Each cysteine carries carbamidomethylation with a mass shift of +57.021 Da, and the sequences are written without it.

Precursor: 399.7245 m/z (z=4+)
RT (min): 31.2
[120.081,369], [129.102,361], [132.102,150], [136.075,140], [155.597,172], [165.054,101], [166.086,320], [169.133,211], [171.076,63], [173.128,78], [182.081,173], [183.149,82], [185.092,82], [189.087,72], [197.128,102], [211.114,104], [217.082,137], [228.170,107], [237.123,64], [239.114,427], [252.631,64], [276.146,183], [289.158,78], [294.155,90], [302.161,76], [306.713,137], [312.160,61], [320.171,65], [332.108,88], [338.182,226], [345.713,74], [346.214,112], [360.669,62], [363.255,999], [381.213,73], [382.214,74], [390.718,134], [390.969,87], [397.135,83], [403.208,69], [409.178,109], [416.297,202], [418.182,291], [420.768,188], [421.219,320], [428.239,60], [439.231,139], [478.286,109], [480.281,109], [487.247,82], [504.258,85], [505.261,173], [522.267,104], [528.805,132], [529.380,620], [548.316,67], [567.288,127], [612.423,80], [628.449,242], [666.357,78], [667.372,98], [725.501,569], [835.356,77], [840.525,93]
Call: HTVTTTDDPVIRKL, probability 99%
Mods: none | Theoretical neutral mass: 1594.8679 Da | Explained intensity: 52% | Precursor neutral mass: 1594.869 Da
Ion assignments:
[120.081,369] ?, [129.102,361] ?, [132.102,150] y1, [136.075,140] ?, [155.597,172] ?, [165.054,101] ?, [166.086,320] ?, [169.133,211] internal PV-CO, [171.076,63] ?, [173.128,78] ?, [182.081,173] ?, [183.149,82] ?, [185.092,82] ?, [189.087,72] internal TD-CO, [197.128,102] internal PV, [211.114,104] b4-H2O++, [217.082,137] internal TD, [228.170,107] ?, [237.123,64] ?, [239.114,427] b2, [252.631,64] ?, [276.146,183] ?, [289.158,78] ?, [294.155,90] ?, [302.161,76] ?, [306.713,137] ?, [312.160,61] b6-H2O++, [320.171,65] b3-H2O, [332.108,88] internal TDD, [338.182,226] b3, [345.713,74] ?, [346.214,112] ?, [360.669,62] ?, [363.255,999] y6++, [381.213,73] ?, [382.214,74] ?, [390.718,134] ?, [390.969,87] ?, [397.135,83] ?, [403.208,69] ?, [409.178,109] ?, [416.297,202] y3, [418.182,291] ?, [420.768,188] y7++, [421.219,320] b4-H2O, [428.239,60] ?, [439.231,139] b4, [478.286,109] y8++, [480.281,109] ?, [487.247,82] ?, [504.258,85] ?, [505.261,173] ?, [522.267,104] b5-H2O, [528.805,132] y9++, [529.380,620] y4, [548.316,67] ?, [567.288,127] ?, [612.423,80] ?, [628.449,242] y5, [666.357,78] ?, [667.372,98] ?, [725.501,569] y6, [835.356,77] ?, [840.525,93] y7

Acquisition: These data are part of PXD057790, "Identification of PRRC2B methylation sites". The sample derives from Homo sapiens. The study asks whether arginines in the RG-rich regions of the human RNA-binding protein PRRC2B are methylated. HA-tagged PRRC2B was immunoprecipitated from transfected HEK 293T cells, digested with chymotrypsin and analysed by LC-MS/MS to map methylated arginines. The peptides come from proteins digested with chymotrypsin. Measured on Q Exactive (HCD).